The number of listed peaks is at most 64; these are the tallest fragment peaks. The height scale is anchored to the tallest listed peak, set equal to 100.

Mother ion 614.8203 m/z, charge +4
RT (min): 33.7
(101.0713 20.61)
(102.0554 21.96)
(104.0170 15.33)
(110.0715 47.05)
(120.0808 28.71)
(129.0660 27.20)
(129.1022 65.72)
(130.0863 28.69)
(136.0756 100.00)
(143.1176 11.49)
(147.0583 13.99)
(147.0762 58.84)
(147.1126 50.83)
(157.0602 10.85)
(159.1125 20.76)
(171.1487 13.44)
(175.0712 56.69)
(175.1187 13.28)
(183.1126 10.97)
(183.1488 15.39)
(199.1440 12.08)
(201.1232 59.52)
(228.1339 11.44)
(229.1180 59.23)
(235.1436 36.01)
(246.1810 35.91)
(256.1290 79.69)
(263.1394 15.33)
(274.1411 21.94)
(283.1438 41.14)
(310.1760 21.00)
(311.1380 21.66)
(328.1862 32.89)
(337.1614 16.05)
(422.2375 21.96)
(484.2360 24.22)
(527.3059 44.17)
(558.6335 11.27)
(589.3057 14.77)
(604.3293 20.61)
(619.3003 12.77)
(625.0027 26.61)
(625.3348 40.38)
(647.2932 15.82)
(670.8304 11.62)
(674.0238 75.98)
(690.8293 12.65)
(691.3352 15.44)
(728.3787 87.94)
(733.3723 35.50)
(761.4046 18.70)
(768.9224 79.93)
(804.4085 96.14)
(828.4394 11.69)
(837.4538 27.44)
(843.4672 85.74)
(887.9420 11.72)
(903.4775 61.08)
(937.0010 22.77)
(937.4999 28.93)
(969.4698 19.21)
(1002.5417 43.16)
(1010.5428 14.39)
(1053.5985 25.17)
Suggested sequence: SSVYFAQHPEKEPLPSRQEVK, probability 0.99
Formula: C110H170N30O34 | Calculated monoisotopic mass: 2455.2496 Da | Protein match: Protein CIMAP1C (CIMAP1C, Q8IXM7) | Location: 9-29 | Order not fixed by the main ion series: A6-Q7, P9-E12, P13-L14, P15-E19
Peak labels: 101.0713 -> imm(Q); 102.0554 -> imm(E); 110.0715 -> imm(H); 120.0808 -> imm(F); 129.1022 -> y(1)-H2O; 130.0863 -> y(1)-NH3; 136.0756 -> imm(Y); 147.0762 -> a(2); 147.1126 -> y(1); 157.0602 -> b(2)-H2O; 175.0712 -> b(2); 201.1232 -> internal EV-CO; 229.1180 -> internal EV; 235.1436 -> internal VY-CO; 246.1810 -> y(2); 256.1290 -> b(3)-H2O; 263.1394 -> internal VY; 274.1411 -> b(3); 283.1438 -> internal YF-CO; 311.1380 -> internal YF; 337.1614 -> internal AQH; 422.2375 -> y(7)++; 527.3059 -> y(9)++; 558.6335 -> y(14)+++; 625.0027 -> y(16)+++; 625.3348 -> y(16)+++ iso1; 674.0238 -> y(17)+++; 728.3787 -> y(18)+++; 761.4046 -> y(19)+++; 768.9224 -> y(13)++; 828.4394 -> y(14)-H2O++; 837.4538 -> y(14)++; 843.4672 -> y(7); 937.0010 -> y(16)++; 937.4999 -> y(16)++ iso1; 1010.5428 -> y(17)++; 1053.5985 -> y(9)

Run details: The biological source of the sample is Homo sapiens. The sample: material: ejaculated spermatozoa. The protein sample was treated with trypsin for digestion. The method of fragmentation was HCD.